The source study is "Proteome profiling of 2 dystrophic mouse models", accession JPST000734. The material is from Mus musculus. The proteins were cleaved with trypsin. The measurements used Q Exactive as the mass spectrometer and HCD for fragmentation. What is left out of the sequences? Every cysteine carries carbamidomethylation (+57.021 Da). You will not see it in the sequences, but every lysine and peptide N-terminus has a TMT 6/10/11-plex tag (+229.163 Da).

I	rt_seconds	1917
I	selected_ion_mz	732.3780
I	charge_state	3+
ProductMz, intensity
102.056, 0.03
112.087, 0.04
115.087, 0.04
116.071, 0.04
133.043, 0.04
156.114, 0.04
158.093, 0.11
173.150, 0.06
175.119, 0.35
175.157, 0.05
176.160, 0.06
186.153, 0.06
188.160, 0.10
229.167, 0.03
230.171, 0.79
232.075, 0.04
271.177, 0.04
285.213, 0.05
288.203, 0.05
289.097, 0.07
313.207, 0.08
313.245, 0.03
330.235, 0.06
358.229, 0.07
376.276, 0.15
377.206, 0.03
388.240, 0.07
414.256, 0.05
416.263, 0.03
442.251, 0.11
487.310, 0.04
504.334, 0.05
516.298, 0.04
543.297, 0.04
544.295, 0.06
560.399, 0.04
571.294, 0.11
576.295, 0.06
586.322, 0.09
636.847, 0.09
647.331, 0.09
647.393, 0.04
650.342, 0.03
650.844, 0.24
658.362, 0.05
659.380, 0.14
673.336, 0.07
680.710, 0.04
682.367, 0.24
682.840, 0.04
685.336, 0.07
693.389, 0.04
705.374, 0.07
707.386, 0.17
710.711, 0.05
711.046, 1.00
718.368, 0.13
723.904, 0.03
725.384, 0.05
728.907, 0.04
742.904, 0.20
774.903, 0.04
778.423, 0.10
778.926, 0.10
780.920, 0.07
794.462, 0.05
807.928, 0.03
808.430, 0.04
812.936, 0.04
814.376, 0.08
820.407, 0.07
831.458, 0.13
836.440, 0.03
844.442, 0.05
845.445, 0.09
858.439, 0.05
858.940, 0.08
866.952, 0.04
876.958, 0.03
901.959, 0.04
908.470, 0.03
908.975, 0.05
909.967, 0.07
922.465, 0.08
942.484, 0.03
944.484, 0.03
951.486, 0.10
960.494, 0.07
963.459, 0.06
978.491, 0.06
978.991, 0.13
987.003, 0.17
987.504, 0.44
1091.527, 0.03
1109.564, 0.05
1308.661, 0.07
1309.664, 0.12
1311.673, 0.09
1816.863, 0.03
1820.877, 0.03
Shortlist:
1) M(ox)EENEKELAACQLR - 0.99
Mods: oxidation on M1 | Elemental formula: C85[13C]8H157N23[15N]2O31S2 | Monoisotopic mass: 2194.1128 Da | Precursor mass error: -0.3 ppm | Bond coverage: 13 of 13 | Protein match: Kinesin-1 heavy chain (Kif5b, Q61768) | Location: 622-635 | Taxon: Mus musculus | Precursor neutral mass: 2194.112 Da | Stretches of unproven order: none
Interpreted peaks: [(175.119, "y1 +R"), (288.203, "y2 +L"), (416.263, "y3 +Q"), (576.295, "y4 +C"), (647.331, "y5 +A"), (718.368, "y6 +A"), (831.458, "y7 +L"), (960.494, "y8 +E"), (659.380, "y9++ +K"), (723.904, "y10++ +E"), (780.920, "y11++ +N"), (845.445, "y12++ +E"), (909.967, "y13++ +E"), (377.206, "b1 +M(ox)"), (682.840, "b7++"), (774.903, "b9++ +LA"), (158.093, "y1-NH3"), (271.177, "y2-NH3"), (942.484, "y8-H2O"), (836.440, "y12-H2O++"), (442.251, "b2-CH4SO"), (571.294, "b3-CH4SO"), (685.336, "b4-CH4SO"), (814.376, "b5-CH4SO"), (711.046, "prec-CH4SO+++"), (102.056, "imm. E"), (112.087, "imm. R-NH3"), (133.043, "imm. C(cam)"), (230.171, "whole tag")]